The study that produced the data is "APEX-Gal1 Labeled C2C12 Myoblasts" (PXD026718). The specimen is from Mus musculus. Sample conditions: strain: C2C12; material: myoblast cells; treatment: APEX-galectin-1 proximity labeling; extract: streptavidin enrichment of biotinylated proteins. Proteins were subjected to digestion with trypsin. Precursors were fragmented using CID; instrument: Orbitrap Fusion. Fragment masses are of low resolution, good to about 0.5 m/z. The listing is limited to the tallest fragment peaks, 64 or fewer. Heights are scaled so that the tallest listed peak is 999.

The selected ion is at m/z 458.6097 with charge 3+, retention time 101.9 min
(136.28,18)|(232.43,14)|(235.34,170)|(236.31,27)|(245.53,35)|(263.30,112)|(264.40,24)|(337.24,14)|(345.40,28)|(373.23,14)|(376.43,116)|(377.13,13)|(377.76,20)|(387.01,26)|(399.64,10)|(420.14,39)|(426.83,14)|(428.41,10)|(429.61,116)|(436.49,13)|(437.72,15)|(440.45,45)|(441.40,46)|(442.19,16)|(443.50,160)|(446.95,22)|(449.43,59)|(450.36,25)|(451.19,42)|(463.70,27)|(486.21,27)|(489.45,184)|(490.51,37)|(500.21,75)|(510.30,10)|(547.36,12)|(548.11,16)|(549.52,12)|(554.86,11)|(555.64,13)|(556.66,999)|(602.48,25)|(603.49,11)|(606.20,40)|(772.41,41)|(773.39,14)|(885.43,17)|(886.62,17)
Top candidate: YVWSHVILK[+229.1629]
Confidence: very high
Intensity explained: 77% | Bond coverage: 7 of 8 | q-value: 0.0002 | Taxon: Mus musculus | Neutral mass: 1372.807 Da | Order not fixed by the main ion series: H5-V6
Explained peaks:
| m/z | ion |
|---|---|
| 235.34 | a2 |
| 245.53 | y2 2+ |
| 263.30 | b2 |
| 376.43 | y1 |
| 387.01 | b6 2+ |
| 420.14 | y5 2+ |
| 443.50 | b7 2+ |
| 449.43 | b3 |
| 450.36 | b3 isotope |
| 463.70 | y6 2+ |
| 489.45 | y2 |
| 490.51 | y2 isotope |
| 500.21 | b8 2+ |
| 556.66 | y7 2+ |
| 602.48 | y3 |
| 603.49 | y3 isotope |
| 606.20 | y8 2+ |
| 772.41 | b6 |
| 773.39 | b6 isotope |